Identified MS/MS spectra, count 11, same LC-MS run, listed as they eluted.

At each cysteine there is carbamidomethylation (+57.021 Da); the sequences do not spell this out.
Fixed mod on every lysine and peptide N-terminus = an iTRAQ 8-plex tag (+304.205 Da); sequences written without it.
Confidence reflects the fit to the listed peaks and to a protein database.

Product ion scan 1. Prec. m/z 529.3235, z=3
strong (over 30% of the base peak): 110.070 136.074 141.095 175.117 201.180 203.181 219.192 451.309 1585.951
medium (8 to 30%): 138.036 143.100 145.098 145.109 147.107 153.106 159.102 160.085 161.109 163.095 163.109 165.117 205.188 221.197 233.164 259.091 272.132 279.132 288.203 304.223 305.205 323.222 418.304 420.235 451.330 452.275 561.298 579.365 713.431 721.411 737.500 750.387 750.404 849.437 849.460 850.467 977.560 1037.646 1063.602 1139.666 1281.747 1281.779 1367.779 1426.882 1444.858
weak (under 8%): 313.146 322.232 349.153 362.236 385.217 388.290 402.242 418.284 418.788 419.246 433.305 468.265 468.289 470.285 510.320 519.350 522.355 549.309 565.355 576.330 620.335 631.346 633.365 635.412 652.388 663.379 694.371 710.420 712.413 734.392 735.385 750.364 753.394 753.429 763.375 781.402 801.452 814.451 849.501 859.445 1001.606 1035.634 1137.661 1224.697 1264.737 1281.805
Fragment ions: [(175.12, "y1 +R"), (402.24, "y3 +LN"), (549.31, "y4 +F"), (750.39, "y6 +SN"), (849.46, "y7 +V"), (737.50, "b1 +K"), (418.79, "b2++ +V"), (1037.65, "b4 +SN"), (272.13, "y2-NH3"), (385.22, "y3-NH3"), (510.32, "b4-H2O++"), (1585.95, "p")]
What it could be:
1. KVSNFLNR - 90%
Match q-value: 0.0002
Measured neutral mass: 1584.949 Da
Residues whose order the peaks leave open: S3-N4, L6-N7

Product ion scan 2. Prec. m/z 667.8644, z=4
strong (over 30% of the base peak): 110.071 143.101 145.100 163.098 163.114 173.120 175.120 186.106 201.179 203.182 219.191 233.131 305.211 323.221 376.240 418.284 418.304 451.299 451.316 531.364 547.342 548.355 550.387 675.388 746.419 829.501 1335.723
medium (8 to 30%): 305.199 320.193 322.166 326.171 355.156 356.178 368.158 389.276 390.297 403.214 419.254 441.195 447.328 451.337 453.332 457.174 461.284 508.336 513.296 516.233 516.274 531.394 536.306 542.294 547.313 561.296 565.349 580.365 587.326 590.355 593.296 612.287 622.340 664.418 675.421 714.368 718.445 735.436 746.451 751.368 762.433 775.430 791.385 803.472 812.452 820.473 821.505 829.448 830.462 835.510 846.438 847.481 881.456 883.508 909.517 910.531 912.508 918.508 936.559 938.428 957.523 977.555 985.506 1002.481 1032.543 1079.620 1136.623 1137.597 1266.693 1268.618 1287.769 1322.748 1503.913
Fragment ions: [(451.32, "y1 +K"), (550.39, "y2 +V"), (664.42, "y3 +N"), (835.51, "y5 +GN"), (936.56, "y6 +T"), (1136.62, "y8 +EA"), (418.30, "b1 +L"), (547.34, "b2 +E"), (675.39, "b3 +Q"), (847.48, "b5 +AT"), (846.44, "y15-NH3++"), (830.46, "b5-NH3"), (390.30, "a1"), (305.21, "tag ion")]
What it could be:
1. LEQATITGGSGNVEATGNNVK - 99%
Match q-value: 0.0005
Measured neutral mass: 2667.428 Da
Residues whose order the peaks leave open: A4-T5, I6-V13, E14-A15, G17-N18

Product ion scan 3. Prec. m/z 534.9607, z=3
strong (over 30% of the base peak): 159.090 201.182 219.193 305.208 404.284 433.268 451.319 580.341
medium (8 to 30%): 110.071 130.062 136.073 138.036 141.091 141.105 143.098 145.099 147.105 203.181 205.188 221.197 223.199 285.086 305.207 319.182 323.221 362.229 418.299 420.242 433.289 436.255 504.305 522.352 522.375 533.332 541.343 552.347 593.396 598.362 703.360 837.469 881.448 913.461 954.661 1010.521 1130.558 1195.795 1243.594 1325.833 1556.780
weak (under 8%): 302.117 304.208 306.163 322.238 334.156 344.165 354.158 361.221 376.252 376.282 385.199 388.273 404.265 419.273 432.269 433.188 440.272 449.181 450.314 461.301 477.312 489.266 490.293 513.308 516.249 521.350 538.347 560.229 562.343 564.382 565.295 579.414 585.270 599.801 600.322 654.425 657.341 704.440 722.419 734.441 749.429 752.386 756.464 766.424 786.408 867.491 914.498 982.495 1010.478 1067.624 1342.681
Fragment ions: [(451.32, "y1 +K"), (522.35, "y2 +A"), (593.40, "y3 +A"), (837.47, "y5 +DE"), (433.27, "b1 +Q"), (580.34, "b2 +F"), (766.42, "b3 +W"), (881.45, "b4 +D"), (1010.48, "b5 +E"), (552.35, "a2"), (982.50, "a5"), (449.18, "int FWD"), (159.09, "immonium W")]
What it could be:
1. QFWDEAAK - 99%
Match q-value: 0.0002
Measured neutral mass: 1601.860 Da
Residues whose order the peaks leave open: none

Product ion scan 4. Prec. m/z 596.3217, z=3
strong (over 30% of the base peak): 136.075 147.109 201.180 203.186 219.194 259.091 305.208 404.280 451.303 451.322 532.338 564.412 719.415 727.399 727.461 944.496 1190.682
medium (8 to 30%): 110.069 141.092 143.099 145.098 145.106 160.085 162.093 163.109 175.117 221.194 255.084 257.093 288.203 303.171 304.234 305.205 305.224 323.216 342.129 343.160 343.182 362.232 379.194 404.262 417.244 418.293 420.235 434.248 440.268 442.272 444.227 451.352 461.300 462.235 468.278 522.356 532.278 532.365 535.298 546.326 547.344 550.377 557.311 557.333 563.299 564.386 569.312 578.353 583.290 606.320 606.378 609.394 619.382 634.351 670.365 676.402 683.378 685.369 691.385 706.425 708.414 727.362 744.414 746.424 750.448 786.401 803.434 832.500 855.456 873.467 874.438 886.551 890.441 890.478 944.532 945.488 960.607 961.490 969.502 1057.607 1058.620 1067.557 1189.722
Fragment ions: [(175.12, "y1 +R"), (288.20, "y2 +I"), (417.24, "y3 +E"), (532.28, "y4 +D"), (803.43, "y7 +GTL"), (890.44, "y8 +S"), (961.49, "y9 +A"), (468.28, "b1 +Y"), (569.31, "b2 +T"), (670.37, "b3 +T"), (727.40, "b4 +G"), (786.40, "y7-NH3"), (136.08, "immonium Y")]
What it could be:
1. YTTGVASGTLDEIR - 90%
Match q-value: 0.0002
Measured neutral mass: 1785.943 Da
Residues whose order the peaks leave open: G8-L10

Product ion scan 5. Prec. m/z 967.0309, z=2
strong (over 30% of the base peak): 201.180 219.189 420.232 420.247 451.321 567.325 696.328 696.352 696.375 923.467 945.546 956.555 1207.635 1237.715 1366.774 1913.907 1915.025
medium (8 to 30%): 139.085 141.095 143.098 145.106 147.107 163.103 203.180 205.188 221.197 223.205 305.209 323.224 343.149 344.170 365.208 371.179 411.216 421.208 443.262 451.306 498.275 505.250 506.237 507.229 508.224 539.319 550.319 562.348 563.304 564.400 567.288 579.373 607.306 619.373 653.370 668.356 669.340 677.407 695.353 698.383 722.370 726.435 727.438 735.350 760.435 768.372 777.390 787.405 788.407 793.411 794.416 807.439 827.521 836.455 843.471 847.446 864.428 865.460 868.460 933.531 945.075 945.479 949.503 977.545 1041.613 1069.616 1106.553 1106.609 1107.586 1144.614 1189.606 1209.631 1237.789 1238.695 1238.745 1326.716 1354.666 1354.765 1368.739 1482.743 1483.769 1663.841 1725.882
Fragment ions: [(451.32, "y1 +K"), (579.37, "y2 +Q"), (726.44, "y3 +F"), (1069.62, "y6 +IET"), (1237.72, "y8 +PA"), (1366.77, "y9 +E"), (420.23, "b1 +D"), (696.35, "b3 +FE"), (793.41, "b4 +P"), (864.43, "b5 +A"), (1106.55, "b7 +IE"), (1207.64, "b8 +T"), (1354.67, "b9 +F"), (1482.74, "b10 +Q"), (562.35, "y2-NH3"), (1189.61, "b8-H2O"), (539.32, "a2"), (668.36, "a3")]
What it could be:
1. DFEPAIETFQK - 99%
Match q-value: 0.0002
Measured neutral mass: 1932.047 Da
Residues whose order the peaks leave open: I6-E7

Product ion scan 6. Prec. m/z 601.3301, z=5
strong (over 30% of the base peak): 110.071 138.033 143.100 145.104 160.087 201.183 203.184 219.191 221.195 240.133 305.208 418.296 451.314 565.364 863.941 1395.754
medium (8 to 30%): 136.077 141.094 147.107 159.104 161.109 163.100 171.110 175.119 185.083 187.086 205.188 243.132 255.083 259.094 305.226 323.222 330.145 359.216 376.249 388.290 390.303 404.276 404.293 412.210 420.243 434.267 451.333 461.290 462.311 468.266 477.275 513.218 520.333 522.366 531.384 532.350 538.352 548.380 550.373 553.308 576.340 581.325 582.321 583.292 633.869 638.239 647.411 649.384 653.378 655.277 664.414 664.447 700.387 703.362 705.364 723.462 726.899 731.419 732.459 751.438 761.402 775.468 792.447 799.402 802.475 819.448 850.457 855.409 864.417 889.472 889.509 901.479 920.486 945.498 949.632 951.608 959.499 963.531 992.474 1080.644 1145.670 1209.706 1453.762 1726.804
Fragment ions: [(451.31, "y1 +K"), (565.36, "y2 +N"), (404.28, "b1 +V"), (951.61, "b3 +KD"), (1080.64, "b4 +E"), (1209.71, "b5 +E"), (633.87, "b6++ +G"), (1395.75, "b7 +E"), (726.90, "b8++ +G"), (863.94, "b10++ +CN"), (920.49, "b11++ +I"), (647.41, "y3-NH3"), (775.47, "y4-H2O"), (1145.67, "y8-H2O"), (855.41, "b10-NH3++")]
What it could be:
1. VKDEEGEGCNILGSLEVNK - 99%
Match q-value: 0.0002
Measured neutral mass: 3001.614 Da
Residues whose order the peaks leave open: K2-D3, C9-N10, L12-V17

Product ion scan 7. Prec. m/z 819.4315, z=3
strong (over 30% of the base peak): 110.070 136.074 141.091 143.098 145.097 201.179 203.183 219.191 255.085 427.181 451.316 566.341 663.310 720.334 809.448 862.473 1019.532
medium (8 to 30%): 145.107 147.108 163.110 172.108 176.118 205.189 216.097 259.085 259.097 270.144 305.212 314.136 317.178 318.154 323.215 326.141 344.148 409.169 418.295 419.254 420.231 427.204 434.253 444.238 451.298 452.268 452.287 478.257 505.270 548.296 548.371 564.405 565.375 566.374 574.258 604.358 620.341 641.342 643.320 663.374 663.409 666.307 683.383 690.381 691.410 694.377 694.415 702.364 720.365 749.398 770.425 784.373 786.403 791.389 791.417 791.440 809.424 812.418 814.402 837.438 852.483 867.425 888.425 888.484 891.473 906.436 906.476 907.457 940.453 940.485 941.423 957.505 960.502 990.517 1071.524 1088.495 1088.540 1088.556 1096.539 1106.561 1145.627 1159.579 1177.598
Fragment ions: [(451.32, "y1 +K"), (566.34, "y2 +D"), (419.25, "b1 +N"), (548.30, "b2 +E"), (720.33, "b4 +DG"), (906.44, "b6 +VS"), (1019.53, "b7 +L"), (1106.56, "b8 +S"), (1177.60, "b9 +A"), (791.42, "y4-NH3"), (888.48, "y14-H2O++"), (888.43, "b6-H2O"), (1088.56, "b8-H2O"), (1159.58, "b9-H2O"), (305.21, "tag ion")]
What it could be:
1. NEDGVSLSALNLMNQDK - 99%
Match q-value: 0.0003
Measured neutral mass: 2455.273 Da
Residues whose order the peaks leave open: D3-G4, V5-S6, L10-Q15

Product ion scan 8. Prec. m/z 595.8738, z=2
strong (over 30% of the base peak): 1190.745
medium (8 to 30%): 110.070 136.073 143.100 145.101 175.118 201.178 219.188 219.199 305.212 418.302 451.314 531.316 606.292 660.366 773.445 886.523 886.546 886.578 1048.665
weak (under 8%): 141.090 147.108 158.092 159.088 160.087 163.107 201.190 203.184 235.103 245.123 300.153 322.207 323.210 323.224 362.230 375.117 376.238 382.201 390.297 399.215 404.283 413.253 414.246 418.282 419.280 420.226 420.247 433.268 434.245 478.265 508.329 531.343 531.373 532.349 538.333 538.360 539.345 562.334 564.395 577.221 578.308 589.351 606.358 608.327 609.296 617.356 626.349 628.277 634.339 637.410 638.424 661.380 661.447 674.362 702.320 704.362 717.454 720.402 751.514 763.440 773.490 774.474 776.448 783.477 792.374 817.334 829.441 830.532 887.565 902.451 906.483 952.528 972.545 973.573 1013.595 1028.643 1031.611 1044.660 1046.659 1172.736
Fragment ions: [(175.12, "y1 +R"), (531.32, "y5"), (660.37, "y6 +E"), (773.45, "y7 +L"), (418.30, "b1 +I"), (531.37, "b2 +L"), (717.45, "b4 +EG"), (830.53, "b5 +L"), (158.09, "y1-NH3"), (245.12, "y2-NH3"), (390.30, "a1"), (305.21, "tag ion")]
What it could be:
1. ILEGLVSR - 90%
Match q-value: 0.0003
Measured neutral mass: 1189.733 Da
Residues whose order the peaks leave open: V6-S7

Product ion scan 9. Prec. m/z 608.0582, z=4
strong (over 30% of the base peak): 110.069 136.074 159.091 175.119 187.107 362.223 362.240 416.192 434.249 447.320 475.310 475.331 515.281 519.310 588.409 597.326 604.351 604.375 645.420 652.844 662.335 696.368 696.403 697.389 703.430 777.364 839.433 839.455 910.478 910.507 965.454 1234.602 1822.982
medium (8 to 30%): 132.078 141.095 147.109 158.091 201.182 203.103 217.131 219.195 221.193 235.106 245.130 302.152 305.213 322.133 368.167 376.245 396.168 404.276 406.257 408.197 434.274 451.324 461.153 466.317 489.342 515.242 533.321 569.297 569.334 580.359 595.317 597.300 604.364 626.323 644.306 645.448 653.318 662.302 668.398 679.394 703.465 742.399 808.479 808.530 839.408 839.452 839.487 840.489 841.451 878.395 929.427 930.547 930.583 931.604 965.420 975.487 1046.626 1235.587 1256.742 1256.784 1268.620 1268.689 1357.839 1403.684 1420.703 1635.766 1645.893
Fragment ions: [(175.12, "y1 +R"), (595.32, "y5"), (742.40, "y6 +F"), (839.43, "y7 +P"), (1234.60, "y11"), (1420.70, "y12 +W"), (434.25, "b1 +E"), (597.33, "b2 +Y"), (910.48, "b5 +VVD"), (158.09, "y1-NH3"), (406.26, "a1"), (569.33, "a2"), (668.40, "a3"), (110.07, "immonium H"), (136.07, "immonium Y"), (159.09, "immonium W"), (305.21, "tag ion")]
What it could be:
1. EYVVDVWSGNHPFYLGSR - 99%
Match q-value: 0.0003
Measured neutral mass: 2428.204 Da
Residues whose order the peaks leave open: V3-D5, S8-H11, Y14-S17

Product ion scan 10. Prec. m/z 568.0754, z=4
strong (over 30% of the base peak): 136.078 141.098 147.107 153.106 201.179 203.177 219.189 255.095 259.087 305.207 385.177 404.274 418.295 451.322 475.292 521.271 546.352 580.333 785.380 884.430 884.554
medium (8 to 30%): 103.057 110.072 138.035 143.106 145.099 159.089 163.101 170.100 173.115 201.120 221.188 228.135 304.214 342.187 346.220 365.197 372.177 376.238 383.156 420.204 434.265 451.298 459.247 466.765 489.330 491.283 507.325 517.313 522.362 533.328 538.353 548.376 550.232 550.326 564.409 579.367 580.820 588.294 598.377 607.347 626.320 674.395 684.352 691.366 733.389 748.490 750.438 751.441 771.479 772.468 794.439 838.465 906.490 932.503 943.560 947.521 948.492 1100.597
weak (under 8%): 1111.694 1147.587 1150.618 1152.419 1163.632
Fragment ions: [(451.32, "y1 +K"), (522.36, "y2 +A"), (579.37, "y3 +G"), (418.30, "b1 +L"), (489.33, "b2 +A"), (546.35, "b3 +G"), (771.48, "b5 +PQ"), (884.55, "b6 +L"), (1111.69, "b8 +VQ")]
What it could be:
1. LAGPQLVQM[+15.9949]FIGDGAK - 90%
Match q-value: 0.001
Measured neutral mass: 2268.272 Da
Residues whose order the peaks leave open: P4-Q5, V7-Q8, M9-D13

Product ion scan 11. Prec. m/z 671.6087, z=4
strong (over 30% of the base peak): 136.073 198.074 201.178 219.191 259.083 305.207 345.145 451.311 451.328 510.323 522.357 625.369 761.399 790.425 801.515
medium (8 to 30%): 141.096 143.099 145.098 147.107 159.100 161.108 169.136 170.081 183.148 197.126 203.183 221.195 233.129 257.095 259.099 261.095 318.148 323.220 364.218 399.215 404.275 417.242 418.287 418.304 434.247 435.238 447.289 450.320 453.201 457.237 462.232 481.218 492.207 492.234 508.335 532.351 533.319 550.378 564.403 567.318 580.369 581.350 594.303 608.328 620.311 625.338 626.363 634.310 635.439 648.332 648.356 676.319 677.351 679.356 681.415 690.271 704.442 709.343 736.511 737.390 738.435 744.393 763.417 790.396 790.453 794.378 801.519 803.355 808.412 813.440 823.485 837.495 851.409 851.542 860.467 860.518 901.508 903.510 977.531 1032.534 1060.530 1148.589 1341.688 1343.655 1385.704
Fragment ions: [(451.31, "y1 +K"), (550.38, "y2 +V"), (704.44, "y4 +GP"), (801.52, "y5 +P"), (434.25, "b1 +E"), (620.31, "b3 +AD"), (677.35, "b4 +G"), (790.43, "b5 +I"), (903.51, "b6 +I"), (1032.53, "b7 +E"), (305.21, "tag ion")]
What it could be:
1. EADGIIENSFMELEPGPVK - 90%
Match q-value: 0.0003
Measured neutral mass: 2682.406 Da
Residues whose order the peaks leave open: A2-D3, N8-E14, G16-P17

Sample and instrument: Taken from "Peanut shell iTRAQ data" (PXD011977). Source species: Arachis hypogaea. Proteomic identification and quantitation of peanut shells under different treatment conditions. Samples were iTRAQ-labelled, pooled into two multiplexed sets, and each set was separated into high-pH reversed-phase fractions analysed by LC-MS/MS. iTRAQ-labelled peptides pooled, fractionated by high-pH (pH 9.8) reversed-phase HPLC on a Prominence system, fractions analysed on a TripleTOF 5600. The proteins were cleaved with trypsin. Mass spectrometer: TripleTOF 5600.